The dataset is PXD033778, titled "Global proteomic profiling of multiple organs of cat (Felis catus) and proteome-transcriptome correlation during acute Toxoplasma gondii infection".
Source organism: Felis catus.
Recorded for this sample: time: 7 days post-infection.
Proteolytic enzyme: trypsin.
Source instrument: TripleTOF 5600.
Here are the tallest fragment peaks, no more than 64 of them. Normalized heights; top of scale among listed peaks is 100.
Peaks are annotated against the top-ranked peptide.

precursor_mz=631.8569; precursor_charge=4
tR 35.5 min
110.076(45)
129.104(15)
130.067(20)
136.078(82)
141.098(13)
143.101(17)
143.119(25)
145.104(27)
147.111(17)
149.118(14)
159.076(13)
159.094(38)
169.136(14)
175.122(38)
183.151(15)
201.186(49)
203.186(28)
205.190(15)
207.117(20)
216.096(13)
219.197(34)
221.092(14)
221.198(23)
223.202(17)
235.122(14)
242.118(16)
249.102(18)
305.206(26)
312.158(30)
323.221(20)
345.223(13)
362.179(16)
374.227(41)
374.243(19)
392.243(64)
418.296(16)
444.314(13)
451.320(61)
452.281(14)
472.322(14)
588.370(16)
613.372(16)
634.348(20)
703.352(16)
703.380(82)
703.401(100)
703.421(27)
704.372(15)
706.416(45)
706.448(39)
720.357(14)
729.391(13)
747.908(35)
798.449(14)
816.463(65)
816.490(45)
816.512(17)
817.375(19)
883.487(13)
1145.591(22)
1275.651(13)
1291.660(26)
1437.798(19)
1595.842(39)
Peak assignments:
451.320 y1
634.348 y8++
1437.798 y10
747.908 y11++
1595.842 y12
798.449 y12++
392.243 b1
588.370 b3
703.401 b4
816.490 b5
312.158 internal-PVD
Suggested sequence: [iTRAQ8plex]-SPVDIITGGISPVRDFDK[iTRAQ8plex]
Chance of being right: 99%
Cleavages seen: 9 of 17; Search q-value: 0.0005; From protein: LPS responsive beige-like anchor protein (LRBA, A0ABI7YHW0); Species: Felis catus; Observed mass: 2523.398 Da; Order not fixed by the main ion series: P2-V3, G9-I10, S11-D17